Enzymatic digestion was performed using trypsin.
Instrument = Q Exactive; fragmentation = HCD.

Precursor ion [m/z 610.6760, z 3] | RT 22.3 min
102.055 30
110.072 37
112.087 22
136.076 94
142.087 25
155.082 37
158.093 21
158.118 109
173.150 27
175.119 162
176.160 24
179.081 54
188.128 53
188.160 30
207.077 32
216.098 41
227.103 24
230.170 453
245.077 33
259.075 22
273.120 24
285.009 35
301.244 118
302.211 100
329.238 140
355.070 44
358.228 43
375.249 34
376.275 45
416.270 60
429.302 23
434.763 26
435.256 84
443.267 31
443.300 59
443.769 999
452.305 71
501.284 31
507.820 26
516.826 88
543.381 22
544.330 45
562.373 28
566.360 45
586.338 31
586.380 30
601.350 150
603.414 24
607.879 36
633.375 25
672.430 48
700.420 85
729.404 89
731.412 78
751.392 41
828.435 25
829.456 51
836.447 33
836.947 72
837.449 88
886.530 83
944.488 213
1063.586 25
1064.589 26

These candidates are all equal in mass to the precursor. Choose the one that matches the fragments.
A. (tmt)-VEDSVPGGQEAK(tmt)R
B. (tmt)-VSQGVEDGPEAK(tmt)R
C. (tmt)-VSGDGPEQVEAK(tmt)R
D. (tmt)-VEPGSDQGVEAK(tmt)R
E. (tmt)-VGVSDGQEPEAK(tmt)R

B fits best.

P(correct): 0.99
Marked peaks: 175.12 (y1) | 603.41 (y3) | 302.21 (y3^2+) | 886.53 (y6) | 443.77 (y6^2+) | 501.28 (y7^2+) | 751.39 (y12^2+) | 329.24 (b1) | 416.27 (b2) | 544.33 (b3) | 601.35 (b4) | 700.42 (b5) | 829.46 (b6) | 944.49 (b7) | 158.09 (y1-NH3) | 434.76 (y6-H2O^2+) | 435.26 (y6-NH3^2+) | 301.24 (a1) | 155.08 (internal GP) | 216.10 (internal SQ) | 227.10 (internal PE) | 245.08 (internal ED) | 273.12 (internal SQG) | 429.30 (internal AK(tmt)) | 102.06 (imm(E)) | 112.09 (imm(R-NH3)) | 230.17 (whole tag)